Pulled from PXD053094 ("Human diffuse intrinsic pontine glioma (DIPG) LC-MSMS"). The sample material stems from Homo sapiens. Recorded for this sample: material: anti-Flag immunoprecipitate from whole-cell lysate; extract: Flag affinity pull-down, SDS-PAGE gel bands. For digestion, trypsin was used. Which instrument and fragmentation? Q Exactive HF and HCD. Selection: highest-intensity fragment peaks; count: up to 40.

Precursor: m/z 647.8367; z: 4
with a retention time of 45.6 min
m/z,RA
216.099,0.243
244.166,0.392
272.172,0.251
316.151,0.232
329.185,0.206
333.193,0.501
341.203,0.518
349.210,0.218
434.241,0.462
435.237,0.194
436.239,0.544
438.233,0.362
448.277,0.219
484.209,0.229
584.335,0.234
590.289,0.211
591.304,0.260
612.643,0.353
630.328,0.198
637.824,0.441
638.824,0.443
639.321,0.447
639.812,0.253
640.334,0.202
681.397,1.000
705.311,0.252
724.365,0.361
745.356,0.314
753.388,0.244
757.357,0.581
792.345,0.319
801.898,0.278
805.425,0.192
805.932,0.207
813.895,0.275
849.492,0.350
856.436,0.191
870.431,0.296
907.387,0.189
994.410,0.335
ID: SGAILHSSPESASHQLHPAPPDKPK
Chance of being right: 0.90
Modifications: none
Calculated mass: 2587.3143 Da
Matched intensity: 40%
Taxon: Homo sapiens
Fragment assignments:
- 216.10: b3
- 244.17: y2
- 329.19: b4
- 341.20: y6^2
- 438.23: internal PPDK
- 584.34: y5
- 612.64: y17^3
- 681.40: y6
- 745.36: b15^2
- 753.39: b8
- 801.90: b16^2
- 805.43: y15^2
- 805.93: y15^2+i
- 849.49: y8
- 870.43: b17^2